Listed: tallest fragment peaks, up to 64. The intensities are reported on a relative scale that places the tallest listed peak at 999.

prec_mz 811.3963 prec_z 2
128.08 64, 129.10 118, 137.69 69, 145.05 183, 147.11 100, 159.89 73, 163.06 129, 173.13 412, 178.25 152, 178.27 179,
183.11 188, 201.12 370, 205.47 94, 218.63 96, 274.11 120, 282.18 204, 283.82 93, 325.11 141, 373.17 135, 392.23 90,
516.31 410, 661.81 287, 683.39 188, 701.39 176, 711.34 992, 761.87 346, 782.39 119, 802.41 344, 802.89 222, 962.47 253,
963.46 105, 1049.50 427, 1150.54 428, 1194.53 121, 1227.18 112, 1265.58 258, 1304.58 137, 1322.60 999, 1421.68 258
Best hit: VTVGDTSC[+57.0215]TGQGPSKK
Certainty: high
PTMs: carbamidomethylation on C8; Precursor mass error: +0.2 ppm; Share of listed intensity explained: 76%; Bonds covered: 10 of 15; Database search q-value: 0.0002; Species: Mus musculus; Neutral mass: 1620.778 Da; Residues the ladder does not order: C8-T9, G10-Q11, G12-K15
Fragment matches: 129.10 = y1-18, 147.11 = y1, 173.13 = a2, 183.11 = b2-18, 201.12 = b2, 274.11 = int. GDT, 282.18 = b3-18, 373.17 = int. TVGD, 516.31 = y5, 661.81 = y13^2, 683.39 = y7-18, 701.39 = y7, 711.34 = y14^2, 761.87 = y15^2, 802.89 = parent-17^2, 962.47 = y9, 1049.50 = y10, 1150.54 = y11, 1265.58 = y12, 1304.58 = y13-18, 1322.60 = y13, 1421.68 = y14

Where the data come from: Sample species: Mus musculus. The sample: material: testis; time: 4 weeks postnatal; extract: 80S ribosome (monosome) proteins. The enzyme used for digestion was trypsin. MS instrument: Orbitrap Fusion Lumos | fragmentation: HCD.